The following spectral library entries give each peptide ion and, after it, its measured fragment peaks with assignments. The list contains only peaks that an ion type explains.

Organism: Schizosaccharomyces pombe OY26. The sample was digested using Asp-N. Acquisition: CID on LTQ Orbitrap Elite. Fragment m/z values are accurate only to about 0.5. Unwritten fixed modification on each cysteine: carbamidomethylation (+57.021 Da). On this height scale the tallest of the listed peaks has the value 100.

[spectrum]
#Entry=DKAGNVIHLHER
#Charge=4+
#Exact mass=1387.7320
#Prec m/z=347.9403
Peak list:
109.99: 5 <H immonium> / 175.06: 4 <y1> / 187.05: 14 <b4++> / 226.08: 9 <b2-H2O> / 244.08: 5 <b2> /
301.99: 17 <y7+++> / 315.02: 30 <b3> / 382.64: 20 <y10+++> / 402.77: 100 <y6++> / 423.22: 5 <y3-H2O> /
441.19: 22 <y3> / 442.20: 5 <y3 13C> / 452.29: 22 <y7++> / 469.21: 8 <b5-NH3> / 486.22: 14 <b5> /
487.22: 6 <b5 13C> / 554.31: 13 <y4> / 555.49: 4 <y4 13C> / 585.25: 9 <b6>
ID confidence: 0.99

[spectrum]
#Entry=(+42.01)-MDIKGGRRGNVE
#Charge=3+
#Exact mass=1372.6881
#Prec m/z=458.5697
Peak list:
174.01: 4 <b1> / 362.71: 15 <y10+++> / 413.86: 9 <y8-H2O++> / 422.94: 19 <y8++> / 487.06: 38 <y9++> /
512.27: 2 <b4-H2O> / 543.56: 30 <y10++> / 592.27: 15 <y11-NH3++ or y11-H2O++> / 601.06: 100 <y11++>
ID confidence: 0.99